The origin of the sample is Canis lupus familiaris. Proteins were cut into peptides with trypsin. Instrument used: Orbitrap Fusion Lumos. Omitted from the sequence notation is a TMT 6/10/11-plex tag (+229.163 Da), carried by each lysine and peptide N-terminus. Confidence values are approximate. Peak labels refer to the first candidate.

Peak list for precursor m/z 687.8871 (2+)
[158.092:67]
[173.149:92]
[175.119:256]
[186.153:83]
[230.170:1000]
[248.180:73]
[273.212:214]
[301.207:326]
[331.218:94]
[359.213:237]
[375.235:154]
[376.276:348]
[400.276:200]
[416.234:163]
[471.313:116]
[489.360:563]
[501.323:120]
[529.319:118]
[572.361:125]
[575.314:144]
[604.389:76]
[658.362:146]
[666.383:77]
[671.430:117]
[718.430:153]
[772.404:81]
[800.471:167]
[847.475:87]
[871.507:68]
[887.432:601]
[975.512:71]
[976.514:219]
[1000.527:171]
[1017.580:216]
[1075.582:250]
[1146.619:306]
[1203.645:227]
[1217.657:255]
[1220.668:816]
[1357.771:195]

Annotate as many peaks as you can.
175.12 → y1
375.24 → y3
575.31 → y5
975.51 → y9
301.21 → b1
400.28 → b2
471.31 → b3
572.36 → b4
671.43 → b5
800.47 → b6
871.51 → b7
158.09 → y1-17
273.21 → a1
230.17 → tag ion

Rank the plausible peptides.
AVATVEAESLR
Assignment confidence: good, 90%